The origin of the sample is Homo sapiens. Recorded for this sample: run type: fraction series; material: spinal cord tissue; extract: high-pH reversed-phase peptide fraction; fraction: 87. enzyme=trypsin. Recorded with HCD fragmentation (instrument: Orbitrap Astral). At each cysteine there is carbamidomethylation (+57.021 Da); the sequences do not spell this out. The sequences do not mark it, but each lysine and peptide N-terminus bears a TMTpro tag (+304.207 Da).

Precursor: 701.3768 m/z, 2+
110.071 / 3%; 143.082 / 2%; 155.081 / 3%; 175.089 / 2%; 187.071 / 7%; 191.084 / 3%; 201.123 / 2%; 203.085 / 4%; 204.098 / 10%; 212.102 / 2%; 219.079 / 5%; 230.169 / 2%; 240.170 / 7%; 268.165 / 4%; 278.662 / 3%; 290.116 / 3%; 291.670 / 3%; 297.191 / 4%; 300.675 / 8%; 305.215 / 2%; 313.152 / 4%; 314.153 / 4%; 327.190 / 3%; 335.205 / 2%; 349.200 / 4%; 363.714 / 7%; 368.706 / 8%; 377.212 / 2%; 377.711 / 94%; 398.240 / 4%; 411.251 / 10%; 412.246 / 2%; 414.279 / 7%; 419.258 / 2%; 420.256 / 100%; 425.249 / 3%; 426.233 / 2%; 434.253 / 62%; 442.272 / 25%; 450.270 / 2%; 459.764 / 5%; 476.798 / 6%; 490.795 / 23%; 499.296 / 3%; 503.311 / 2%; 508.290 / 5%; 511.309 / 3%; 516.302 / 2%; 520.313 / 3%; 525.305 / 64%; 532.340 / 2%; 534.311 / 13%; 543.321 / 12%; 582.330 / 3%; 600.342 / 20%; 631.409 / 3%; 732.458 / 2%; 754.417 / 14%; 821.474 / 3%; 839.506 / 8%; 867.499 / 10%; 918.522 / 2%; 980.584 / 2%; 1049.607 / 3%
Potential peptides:
1. HTGPGLLSMAN 50%
2. HTGPGILSMAN 50%
Leucine and isoleucine cannot be told apart here.
Peaks accounted for (top candidate):
- 110.071: H immonium
- 155.081: internal GP
- 175.089: internal MA-28
- 187.071: y2-17
- 191.084: internal SM-28
- 201.123: internal LS
- 203.085: internal MA
- 204.098: y2
- 212.102: internal GPG
- 219.079: internal SM
- 268.165: internal PGL
- 290.116: internal SMA
- 305.215: tag ion
- 313.152: internal TGPG
- 368.706: b5-18^2
- 377.711: b5^2
- 414.279: a1
- 425.249: b6-18^2
- 434.253: b6^2
- 442.272: b1
- 490.795: b7^2
- 525.305: b2-18
- 534.311: b8^2
- 543.321: b2
- 582.330: b3-18
- 600.342: b3
- 754.417: b5
- 839.506: a6
- 867.499: b6
- 980.584: b7
- 1049.607: b8-18